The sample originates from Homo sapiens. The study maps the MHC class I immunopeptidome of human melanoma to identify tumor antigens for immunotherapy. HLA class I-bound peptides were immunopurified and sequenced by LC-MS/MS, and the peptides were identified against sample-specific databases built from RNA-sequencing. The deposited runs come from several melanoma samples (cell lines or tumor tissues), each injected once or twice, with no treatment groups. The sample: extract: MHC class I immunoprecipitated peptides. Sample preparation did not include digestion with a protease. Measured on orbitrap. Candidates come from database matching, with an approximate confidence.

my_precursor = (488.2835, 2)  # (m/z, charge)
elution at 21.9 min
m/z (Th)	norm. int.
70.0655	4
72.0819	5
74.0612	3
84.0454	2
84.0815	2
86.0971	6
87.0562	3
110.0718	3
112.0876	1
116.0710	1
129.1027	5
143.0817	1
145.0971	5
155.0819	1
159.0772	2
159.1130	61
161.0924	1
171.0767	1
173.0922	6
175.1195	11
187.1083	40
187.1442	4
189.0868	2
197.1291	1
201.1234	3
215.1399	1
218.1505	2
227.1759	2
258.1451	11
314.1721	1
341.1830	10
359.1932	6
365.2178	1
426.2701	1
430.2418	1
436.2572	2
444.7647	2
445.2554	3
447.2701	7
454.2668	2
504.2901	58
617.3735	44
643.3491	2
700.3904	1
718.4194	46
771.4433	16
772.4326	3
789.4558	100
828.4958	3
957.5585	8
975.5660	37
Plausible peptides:
1) SVATLGGSKR, 99%
Modified residues: none
Monoisotopic mass: 974.5509 Da
Precursor mass error: +1.6 ppm
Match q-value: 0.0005
Protein: Transcription factor HIVEP2 (HIVEP2, P31629)
Taxon: Homo sapiens
Fragment assignments: 72.0819 is imm. V, 74.0612 is imm. T, 84.0815 is imm. K-NH3, 86.0971 is imm. L/I, 112.0876 is imm. R-NH3, 145.0971 is AT-CO internal, 155.0819 is AT-H2O internal, 159.1130 is a2+, 173.0922 is AT internal, 175.1195 is y1+, 187.1083 is b2+, 187.1442 is TL-CO internal, 197.1291 is TL-H2O internal, 215.1399 is TL internal, 258.1451 is b3+, 341.1830 is b4-H2O+, 359.1932 is b4+, 430.2418 is y4-NH3+, 436.2572 is y9-NH3++, 444.7647 is y9++, 447.2701 is y4+, 454.2668 is b5-H2O+, 504.2901 is y5+, 617.3735 is y6+, 718.4194 is y7+, 771.4433 is y8-H2O+, 772.4326 is y8-NH3+, 789.4558 is y8+, 975.5660 is p+